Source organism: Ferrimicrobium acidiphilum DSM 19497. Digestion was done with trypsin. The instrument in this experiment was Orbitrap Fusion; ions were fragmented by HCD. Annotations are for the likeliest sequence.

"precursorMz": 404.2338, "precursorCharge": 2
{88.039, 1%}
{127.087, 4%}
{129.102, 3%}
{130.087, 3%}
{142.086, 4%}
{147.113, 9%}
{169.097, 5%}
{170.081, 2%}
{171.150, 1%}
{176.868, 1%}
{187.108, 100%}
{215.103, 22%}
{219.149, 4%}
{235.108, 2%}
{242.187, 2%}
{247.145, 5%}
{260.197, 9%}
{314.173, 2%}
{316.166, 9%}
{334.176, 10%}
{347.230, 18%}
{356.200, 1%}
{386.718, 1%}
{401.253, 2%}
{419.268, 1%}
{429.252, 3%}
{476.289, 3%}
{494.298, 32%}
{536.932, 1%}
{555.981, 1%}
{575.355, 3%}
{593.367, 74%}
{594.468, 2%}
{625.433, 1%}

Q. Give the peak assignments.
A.
a1+: 88.039
y1-H2O+: 129.102
y1-NH3+: 130.087
y1+: 147.113
a2+: 187.108
b2+: 215.103
int. VF-CO: 219.149
int. FS: 235.108
y2-H2O+: 242.187
int. VF: 247.145
y2+: 260.197
b3+: 314.173
int. VFS-H2O: 316.166
int. VFS: 334.176
y3+: 347.230
y4-H2O+: 476.289
y4+: 494.298
y5-H2O+: 575.355
y5+: 593.367

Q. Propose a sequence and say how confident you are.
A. DVVFSLK, secure

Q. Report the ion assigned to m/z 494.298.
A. m/z 494.298 corresponds to y4+, i.e. the last 4 residues (FSLK), charge 1+.

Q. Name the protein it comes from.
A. Heme-binding protein A (hbpA, A0A0D8FTQ9), residues 125 to 131.

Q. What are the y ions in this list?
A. y1, y2, y3, y4 and y5.